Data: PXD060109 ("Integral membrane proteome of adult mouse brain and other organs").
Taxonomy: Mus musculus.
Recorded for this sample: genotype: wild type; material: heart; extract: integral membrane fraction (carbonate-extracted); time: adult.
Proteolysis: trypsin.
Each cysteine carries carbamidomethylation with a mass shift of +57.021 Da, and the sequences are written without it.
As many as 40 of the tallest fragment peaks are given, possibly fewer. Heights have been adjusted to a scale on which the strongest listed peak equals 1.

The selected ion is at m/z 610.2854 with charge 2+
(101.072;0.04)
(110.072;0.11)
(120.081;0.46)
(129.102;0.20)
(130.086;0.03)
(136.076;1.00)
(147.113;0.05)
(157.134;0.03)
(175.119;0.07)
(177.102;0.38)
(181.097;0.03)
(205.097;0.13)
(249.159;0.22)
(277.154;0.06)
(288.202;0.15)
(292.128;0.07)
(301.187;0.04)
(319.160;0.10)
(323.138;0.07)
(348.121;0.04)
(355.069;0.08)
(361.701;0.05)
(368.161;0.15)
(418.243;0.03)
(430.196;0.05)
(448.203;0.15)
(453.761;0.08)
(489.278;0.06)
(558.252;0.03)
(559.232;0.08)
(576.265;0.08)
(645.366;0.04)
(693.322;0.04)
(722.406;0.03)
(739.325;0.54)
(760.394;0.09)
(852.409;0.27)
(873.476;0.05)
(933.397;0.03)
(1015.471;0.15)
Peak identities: 147.113: y1 +K; 319.160: y3 +GS(+27.99); 448.203: y4 +E; 576.265: y5 +Q; 739.325: y6 +Y; 852.409: y7 +I; 1015.471: y8 +Y; 205.097: b2 +GF; 368.161: b3 +Y; 129.102: y1-H2O; 130.086: y1-NH3; 430.196: y4-H2O; 558.252: y5-H2O; 559.232: y5-NH3; 177.102: a2; 249.159: int YI-CO; 277.154: int YI; 292.128: int YQ; 101.072: imm(Q); 120.081: imm(F); 136.076: imm(Y)
Assignment: GFYIYQEGS(+27.99)K, probability 90%
Modifications: formylation on S9; Elemental formula: C57H78N12O18; Share of listed intensity explained: 79%; Bond coverage: 7 of 9; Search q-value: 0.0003; Taxon: Mus musculus